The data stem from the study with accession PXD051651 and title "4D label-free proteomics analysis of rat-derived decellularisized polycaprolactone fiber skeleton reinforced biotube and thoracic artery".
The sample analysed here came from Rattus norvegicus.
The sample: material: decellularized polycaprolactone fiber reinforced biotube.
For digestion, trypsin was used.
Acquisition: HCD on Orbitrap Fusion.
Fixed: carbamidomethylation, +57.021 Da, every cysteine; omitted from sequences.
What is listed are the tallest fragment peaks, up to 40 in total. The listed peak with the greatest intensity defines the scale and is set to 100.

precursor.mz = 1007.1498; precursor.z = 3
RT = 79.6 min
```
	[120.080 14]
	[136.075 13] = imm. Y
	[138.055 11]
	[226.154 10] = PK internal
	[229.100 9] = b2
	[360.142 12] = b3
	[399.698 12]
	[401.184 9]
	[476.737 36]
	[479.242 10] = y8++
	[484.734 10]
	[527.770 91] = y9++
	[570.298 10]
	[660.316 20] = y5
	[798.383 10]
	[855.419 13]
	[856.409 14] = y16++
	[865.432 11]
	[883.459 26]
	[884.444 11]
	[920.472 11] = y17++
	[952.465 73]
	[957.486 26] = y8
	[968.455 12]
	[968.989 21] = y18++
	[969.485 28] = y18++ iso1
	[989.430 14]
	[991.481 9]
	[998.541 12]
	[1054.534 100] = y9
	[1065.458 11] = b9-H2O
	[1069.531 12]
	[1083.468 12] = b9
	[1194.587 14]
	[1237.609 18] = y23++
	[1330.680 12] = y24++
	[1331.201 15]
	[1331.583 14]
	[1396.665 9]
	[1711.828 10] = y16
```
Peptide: MPMWSSYTVPKPGDTSSLPPTVPDCLR
ID confidence: strong, 90%
Modified residues: only the fixed ones | Theoretical neutral mass: 3018.4289 Da | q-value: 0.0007 | Source protein: Ectonucleotide pyrophosphatase/phosphodiesterase family member 3 (Enpp3, P97675) | Location: 640-666 | Protein's organism: Rattus norvegicus | Observed mass: 3018.428 Da | Order not shown by the fragments: M1-P2, S5-V9, P12-L18, P20-V22, P23-R27